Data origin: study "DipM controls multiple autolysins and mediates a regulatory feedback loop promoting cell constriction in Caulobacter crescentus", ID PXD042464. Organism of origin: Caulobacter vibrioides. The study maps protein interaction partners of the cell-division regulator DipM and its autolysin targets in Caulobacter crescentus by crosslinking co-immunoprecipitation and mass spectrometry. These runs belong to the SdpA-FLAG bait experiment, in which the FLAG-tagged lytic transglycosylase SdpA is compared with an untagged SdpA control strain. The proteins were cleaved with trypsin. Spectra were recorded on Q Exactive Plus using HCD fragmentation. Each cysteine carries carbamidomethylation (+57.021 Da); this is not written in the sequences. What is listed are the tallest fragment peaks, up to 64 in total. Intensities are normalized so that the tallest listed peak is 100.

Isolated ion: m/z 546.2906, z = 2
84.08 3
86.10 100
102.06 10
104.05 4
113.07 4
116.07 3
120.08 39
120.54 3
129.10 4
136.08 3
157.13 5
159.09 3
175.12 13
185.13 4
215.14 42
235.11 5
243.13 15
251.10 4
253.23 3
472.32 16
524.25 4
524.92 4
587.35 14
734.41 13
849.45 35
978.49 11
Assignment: LEDFDALLR 0.99
Modified residues: none; Theoretical neutral mass: 1090.5659 Da; Error: +0.7 ppm; Share of listed intensity explained: 88%; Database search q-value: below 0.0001; Protein: MA superfamily peptidase (CCNA_01121, A0A0H3C5N3); Protein positions: 60-68; Residues the ladder does not order: A6-L8
Labelled peaks: 86.10 immonium L/I | 102.06 immonium E | 120.08 immonium F | 157.13 int(AL-CO) | 175.12 y1+ | 185.13 int(AL) | 215.14 a2+ | 243.13 b2+ | 472.32 y4+ | 587.35 y5+ | 734.41 y6+ | 849.45 y7+ | 978.49 y8+